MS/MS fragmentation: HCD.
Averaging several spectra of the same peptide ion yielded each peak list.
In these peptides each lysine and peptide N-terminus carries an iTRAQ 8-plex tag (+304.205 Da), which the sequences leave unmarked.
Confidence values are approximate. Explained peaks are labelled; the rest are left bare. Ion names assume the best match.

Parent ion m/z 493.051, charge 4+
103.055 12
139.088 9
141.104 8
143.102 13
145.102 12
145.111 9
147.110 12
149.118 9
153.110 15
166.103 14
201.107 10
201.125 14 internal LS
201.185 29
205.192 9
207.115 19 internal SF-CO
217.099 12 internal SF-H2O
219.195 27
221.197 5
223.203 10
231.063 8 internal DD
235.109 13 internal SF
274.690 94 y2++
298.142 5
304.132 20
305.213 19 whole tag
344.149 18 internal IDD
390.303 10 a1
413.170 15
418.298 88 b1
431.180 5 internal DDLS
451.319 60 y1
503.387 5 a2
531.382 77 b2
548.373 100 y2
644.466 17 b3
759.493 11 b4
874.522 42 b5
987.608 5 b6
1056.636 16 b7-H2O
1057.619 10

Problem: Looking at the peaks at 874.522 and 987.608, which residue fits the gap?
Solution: The match is leucine or isoleucine (L/I): gap 113.086, residue mass 113.084.

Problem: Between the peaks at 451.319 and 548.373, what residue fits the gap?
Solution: They sit 97.054 apart, and that matches proline (P) (residue mass 97.053).

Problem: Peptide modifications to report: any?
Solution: None.

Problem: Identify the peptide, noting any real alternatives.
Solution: LLIDDLSFSIPK (0.99)

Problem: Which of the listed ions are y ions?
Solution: y1 and y2.

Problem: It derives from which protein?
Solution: Energy-dependent translational throttle protein EttA (ettA, P0A9W3), residues 337 to 348.

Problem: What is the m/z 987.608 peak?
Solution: The ion b6 gives the peak at m/z 987.608; it corresponds to the first 6 residues (LLIDDL), charge 1+.

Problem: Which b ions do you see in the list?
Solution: b1, b2, b3, b4, b5 and b6.